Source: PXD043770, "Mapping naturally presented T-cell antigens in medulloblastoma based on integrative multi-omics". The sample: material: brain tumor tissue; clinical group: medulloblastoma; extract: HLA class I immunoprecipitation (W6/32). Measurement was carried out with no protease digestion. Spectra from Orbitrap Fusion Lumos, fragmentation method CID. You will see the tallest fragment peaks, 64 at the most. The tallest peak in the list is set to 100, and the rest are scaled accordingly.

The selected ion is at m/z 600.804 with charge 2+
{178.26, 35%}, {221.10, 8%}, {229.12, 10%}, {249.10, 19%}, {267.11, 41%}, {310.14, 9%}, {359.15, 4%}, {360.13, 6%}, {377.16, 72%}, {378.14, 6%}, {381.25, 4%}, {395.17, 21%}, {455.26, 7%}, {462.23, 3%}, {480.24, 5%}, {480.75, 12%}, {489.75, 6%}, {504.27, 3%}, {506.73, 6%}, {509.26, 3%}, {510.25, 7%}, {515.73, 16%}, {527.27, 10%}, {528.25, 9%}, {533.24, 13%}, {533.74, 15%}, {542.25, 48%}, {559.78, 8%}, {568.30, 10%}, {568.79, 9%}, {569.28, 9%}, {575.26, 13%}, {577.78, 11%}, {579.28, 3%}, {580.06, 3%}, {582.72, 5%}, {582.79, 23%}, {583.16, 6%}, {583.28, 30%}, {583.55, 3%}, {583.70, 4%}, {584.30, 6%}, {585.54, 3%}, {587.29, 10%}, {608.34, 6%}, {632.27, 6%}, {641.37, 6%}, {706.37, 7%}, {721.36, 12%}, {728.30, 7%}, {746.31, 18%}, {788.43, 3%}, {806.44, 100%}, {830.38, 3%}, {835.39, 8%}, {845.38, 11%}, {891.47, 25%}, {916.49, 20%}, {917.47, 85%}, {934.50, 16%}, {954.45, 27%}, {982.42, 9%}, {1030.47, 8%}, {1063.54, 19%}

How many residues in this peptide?
Residues: 11.

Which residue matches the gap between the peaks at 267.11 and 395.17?
The two peaks differ by 128.06; this matches glutamine (Q), residue mass 128.06.

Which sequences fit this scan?
- HEQPTKGLSGF [99%]

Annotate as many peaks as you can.
249.10: b2-H2O; 267.11: b2; 310.14: y3; 377.16: b3-H2O; 378.14: b3-NH3; 395.17: b3; 462.23: y5-H2O; 480.24: y5; 480.75: b9-H2O++; 489.75: b9++; 509.26: b10-H2O++; 575.26: b5-H2O; 608.34: y6; 721.36: b6; 788.43: y8-H2O; 806.44: y8; 891.47: b8; 916.49: y9-H2O; 917.47: y9-NH3; 934.50: y9; 1063.54: y10
Apparently also in the isolation window: GLGQVNHTM(ox)EV, 2+, precursor 600.79. Ions: 455.26: b5; 632.27: y5; 706.37: b7; 746.31: y6; 845.38: y7; 954.45: b9; 1030.47: y9